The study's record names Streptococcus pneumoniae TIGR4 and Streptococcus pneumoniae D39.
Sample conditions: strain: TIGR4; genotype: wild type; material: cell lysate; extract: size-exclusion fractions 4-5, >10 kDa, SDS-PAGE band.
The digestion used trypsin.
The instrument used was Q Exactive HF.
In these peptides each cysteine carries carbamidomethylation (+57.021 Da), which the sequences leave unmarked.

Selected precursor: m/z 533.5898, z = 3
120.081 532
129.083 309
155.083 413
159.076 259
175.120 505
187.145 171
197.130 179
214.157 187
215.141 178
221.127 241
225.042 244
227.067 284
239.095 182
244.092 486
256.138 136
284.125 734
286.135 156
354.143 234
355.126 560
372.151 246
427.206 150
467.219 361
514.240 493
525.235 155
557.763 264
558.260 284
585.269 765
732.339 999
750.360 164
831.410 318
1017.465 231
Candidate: QDQIPGEVFASHDR (confident)
Modifications: none | Molecular formula: C68H103N21O24 | Calculated mass: 1597.7485 Da | Bonds covered: 10 of 13 | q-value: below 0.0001 | Protein: Transcription termination/antitermination protein NusA (nusA, A0A0H2ZL13)
Assigned peaks: 120.081 imm. F, 155.083 internal-PG, 159.076 internal-AS, 175.120 y1, 227.067 b2-NH3, 244.092 b2, 284.125 internal-PGE, 354.143 b3-H2O, 355.126 b3-NH3, 372.151 b3, 427.206 y3, 467.219 b4-H2O, 514.240 y4, 557.763 y10^2, 558.260 y10^2 iso1, 585.269 y5, 732.339 y6, 831.410 y7, 1017.465 y9